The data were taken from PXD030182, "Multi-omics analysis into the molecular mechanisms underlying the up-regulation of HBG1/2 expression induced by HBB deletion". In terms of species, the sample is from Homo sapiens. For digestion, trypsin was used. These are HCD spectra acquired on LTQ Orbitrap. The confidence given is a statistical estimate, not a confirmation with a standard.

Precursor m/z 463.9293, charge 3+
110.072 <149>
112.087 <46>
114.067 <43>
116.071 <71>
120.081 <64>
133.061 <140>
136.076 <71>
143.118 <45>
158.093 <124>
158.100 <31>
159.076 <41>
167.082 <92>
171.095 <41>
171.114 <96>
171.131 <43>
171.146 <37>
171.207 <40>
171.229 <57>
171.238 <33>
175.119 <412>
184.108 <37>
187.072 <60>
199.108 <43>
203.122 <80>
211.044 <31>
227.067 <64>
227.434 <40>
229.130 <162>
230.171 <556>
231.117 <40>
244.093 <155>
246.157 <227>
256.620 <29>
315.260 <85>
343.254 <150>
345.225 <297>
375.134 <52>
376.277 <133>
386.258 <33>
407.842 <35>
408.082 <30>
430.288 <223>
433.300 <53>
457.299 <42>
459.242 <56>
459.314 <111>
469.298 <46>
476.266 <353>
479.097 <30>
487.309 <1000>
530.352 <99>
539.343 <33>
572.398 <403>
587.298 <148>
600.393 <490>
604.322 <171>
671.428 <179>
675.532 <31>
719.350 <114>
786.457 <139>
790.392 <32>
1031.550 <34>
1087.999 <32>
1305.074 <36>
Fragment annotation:
b3	487.309
tag ion	230.171
b4	600.393
y1	175.119
a4	572.398
y4	476.266
y3	345.225
y2	246.157
b2	430.288
b5	671.428
y5	604.322
y2-17	229.130
internal DQ	244.093
b1	343.254
y5-17	587.298
b6	786.457
y1-17	158.093
y6	719.350
a3	459.314
internal GL	171.114
a1	315.260
internal MV-28	203.122
internal AD	187.072
y4-17	459.242
internal DQM	375.134
b3-18	469.298
imm(R-17)	112.087
internal GL-28	143.118
internal AD-28	159.076
internal MV	231.117
y7	790.392
Matches:
1. (+229.16)-LSGLADQMVAR (confident, 99%)
Chemical formula: C56[13C]4H105N16[15N]O18S; Error: +0.9 ppm; Matched intensity: 77%; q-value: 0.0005; Protein: CD2 antigen cytoplasmic tail-binding protein 2 (CD2BP2, O95400); Organism: Homo sapiens; Precursor neutral mass: 1388.766 Da; Residues the ladder does not order: none